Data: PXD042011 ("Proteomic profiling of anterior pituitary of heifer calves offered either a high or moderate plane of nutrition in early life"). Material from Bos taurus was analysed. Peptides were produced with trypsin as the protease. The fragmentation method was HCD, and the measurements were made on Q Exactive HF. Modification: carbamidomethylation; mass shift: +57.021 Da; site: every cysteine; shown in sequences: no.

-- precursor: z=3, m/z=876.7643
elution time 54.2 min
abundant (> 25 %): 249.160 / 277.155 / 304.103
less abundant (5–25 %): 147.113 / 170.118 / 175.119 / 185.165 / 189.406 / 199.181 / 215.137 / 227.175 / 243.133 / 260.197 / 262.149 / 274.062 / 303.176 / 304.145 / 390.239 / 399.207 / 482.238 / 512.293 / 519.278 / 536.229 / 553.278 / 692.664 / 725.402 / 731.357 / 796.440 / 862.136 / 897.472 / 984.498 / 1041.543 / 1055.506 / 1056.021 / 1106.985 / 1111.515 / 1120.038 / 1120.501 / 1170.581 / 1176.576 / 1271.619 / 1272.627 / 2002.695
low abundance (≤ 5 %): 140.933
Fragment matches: y_1 at 175.119, y_2 at 262.149, y_3 at 399.207, y_4 at 512.293, y_6 at 725.402, y_7 at 796.440, y_8 at 897.472, y_10 at 1041.543, y_11 at 1170.581, y_12 at 1271.619, y_20 2+ at 1055.506, y_21 2+ at 1120.038, y_22 2+ at 1176.576, b_2 at 277.155, b_3 at 390.239, b_4 at 519.278, y_21-NH3 2+ at 1111.515, a_2 at 249.160, int. LL-CO at 199.181, int. LT at 215.137, int. LL at 227.175, int. LE at 243.133, y_12 13C at 1272.627
Leading candidate: YLLEGTAETHELTEGSTANVLHSR, 99%
Mods: none | Chemical formula: C112H178N32O41 | Calculated mass: 2627.2827 Da | Precursor mass error: -4.4 ppm | Bond coverage: 13 of 23 | Order not fixed by the main ion series: Y1-L2, G5-L12, G15-S16, N19-V20